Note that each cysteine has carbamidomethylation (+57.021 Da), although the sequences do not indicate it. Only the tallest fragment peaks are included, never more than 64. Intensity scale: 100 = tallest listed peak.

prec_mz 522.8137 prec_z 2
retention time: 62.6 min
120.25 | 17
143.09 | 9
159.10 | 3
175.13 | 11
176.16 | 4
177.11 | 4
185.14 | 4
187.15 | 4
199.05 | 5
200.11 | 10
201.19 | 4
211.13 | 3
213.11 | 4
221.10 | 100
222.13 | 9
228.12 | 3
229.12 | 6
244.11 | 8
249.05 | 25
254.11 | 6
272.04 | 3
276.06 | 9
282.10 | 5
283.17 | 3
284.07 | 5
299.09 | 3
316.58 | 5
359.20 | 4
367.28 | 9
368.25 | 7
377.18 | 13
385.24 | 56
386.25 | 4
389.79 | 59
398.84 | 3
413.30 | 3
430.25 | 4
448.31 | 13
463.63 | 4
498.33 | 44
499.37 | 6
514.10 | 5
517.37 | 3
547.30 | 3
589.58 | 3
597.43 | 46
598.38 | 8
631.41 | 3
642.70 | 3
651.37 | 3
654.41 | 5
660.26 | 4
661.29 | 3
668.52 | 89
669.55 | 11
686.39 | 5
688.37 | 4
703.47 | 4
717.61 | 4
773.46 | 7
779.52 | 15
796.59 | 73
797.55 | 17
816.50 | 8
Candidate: TFQAVLPLR
How sure: high, 99%
Mods: none; Formula: C49H81N13O12; Mass error: +0.1 ppm; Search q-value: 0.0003; Organism: Methylorubrum extorquens; Precursor neutral mass: 1043.613 Da
Peak identities:
- a2, 221.10
- y6, 668.52
- y7, 796.59
- y3, 385.24
- y5, 597.43
- y4, 498.33
- b2, 249.05
- imm(F), 120.25
- y7 M+1, 797.55
- y7-NH3, 779.52
- b4, 448.31
- b3, 377.18
- y6 M+1, 669.55
- y1, 175.13
- y3-H2O, 367.28
- y5 M+1, 598.38
- y4 M+1, 499.37
- y3 M+1, 386.25
- b3-H2O, 359.20
- b4-H2O, 430.25
- b5, 547.30

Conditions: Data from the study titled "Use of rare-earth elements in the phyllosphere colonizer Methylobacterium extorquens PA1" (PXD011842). Sample origin: Methylorubrum extorquens PA1. Experimental condition: strain: PA1; material: bacterial cells. Enzymatic digestion was performed using trypsin. Instrument = Orbitrap Fusion; fragmentation = HCD. Fragment tolerance: 0.5 m/z.